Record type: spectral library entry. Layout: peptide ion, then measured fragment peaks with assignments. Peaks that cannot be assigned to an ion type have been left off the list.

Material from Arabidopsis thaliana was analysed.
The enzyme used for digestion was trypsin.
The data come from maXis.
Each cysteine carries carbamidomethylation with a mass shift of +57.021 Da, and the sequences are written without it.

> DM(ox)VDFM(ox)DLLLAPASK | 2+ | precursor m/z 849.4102
263.068		21 = b2
362.143		11 = b3
384.221		12 = y4-H2O
402.235		100 = y4
473.269		54 = y5
586.353		19 = y6
699.439		11 = y7
927.552		19 = y9
1221.650		17 = y11
1225.552		10 = b10
1336.680		22 = y12
1435.754		10 = y13
Probability: 0.99

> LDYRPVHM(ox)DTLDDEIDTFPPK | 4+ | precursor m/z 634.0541
226.156		9 = y2-H2O
244.166		66 = y2
341.218		91 = y3
488.287		25 = y4
548.282		10 = b4
589.336		19 = y5
622.790		10 = b10^2
704.363		100 = y6
736.845		30 = b12^2
744.405		15 = b6
794.359		63 = b13^2
817.445		28 = y7
858.882		58 = b14^2
881.460		16 = b7
Probability: 0.99